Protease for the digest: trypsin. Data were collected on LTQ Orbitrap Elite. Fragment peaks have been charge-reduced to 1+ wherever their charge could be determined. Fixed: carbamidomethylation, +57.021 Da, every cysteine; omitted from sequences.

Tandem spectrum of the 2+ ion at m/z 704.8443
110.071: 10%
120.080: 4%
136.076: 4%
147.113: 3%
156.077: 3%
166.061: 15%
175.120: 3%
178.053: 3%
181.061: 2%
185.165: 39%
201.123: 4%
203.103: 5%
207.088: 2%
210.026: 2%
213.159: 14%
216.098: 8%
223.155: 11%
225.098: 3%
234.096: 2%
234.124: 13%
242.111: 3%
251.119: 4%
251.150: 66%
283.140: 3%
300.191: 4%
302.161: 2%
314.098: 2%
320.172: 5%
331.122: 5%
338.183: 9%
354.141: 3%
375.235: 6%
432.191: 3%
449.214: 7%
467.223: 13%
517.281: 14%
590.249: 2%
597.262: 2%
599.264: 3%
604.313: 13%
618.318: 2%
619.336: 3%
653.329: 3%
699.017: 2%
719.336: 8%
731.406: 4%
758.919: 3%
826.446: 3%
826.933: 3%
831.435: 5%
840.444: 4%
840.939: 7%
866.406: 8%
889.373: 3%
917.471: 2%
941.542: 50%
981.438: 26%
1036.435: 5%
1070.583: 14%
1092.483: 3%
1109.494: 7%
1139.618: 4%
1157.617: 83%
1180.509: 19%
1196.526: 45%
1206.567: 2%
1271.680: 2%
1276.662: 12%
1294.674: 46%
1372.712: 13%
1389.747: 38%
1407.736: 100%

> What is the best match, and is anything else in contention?
VISQDFDSPCLK
Reliability: high
Runners-up: nothing close

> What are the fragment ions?
* 1196.526 = y10
* 185.165 = a2
* 981.438 = y8
* 213.159 = b2
* 517.281 = y4
* 604.313 = y5
* 719.336 = y6
* 866.406 = y7
* 1109.494 = y9
* 331.122 = internal SQD
* 120.080 = imm(F)
* 300.191 = b3
* 147.113 = y1
* 590.249 = y10-NH3 2+

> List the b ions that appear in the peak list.
b2 and b3.

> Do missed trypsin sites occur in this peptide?
No missed sites.